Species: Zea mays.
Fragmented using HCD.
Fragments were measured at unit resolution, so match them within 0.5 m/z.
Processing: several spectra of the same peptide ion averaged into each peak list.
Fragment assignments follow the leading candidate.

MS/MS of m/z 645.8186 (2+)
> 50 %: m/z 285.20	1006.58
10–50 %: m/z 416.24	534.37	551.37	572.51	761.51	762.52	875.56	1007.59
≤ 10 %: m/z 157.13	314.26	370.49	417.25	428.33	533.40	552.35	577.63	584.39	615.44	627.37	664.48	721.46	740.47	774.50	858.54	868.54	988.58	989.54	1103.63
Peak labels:
mz,ion
551.37,y4
664.48,y5
761.51,y6
875.56,y7
1006.58,y8
572.51,y9 2+
285.20,b2
416.24,b3
627.37,b5
314.26,b5 2+
740.47,b6
868.54,b7
533.40,y4-H2O
534.37,y4-NH3
858.54,y7-NH3
988.58,y8-H2O
417.25,b3 isotope
552.35,y4 isotope
762.52,y6 isotope
1007.59,y8 isotope
Hits:
1. FHMNPIQFEK | 99%
Modified residues: none
Formula: C60H87N15O15S
Monoisotopic mass: 1289.6227 Da
Intensity explained: 90%
Bonds covered: 7 of 9
Residues the ladder does not order: F8-K10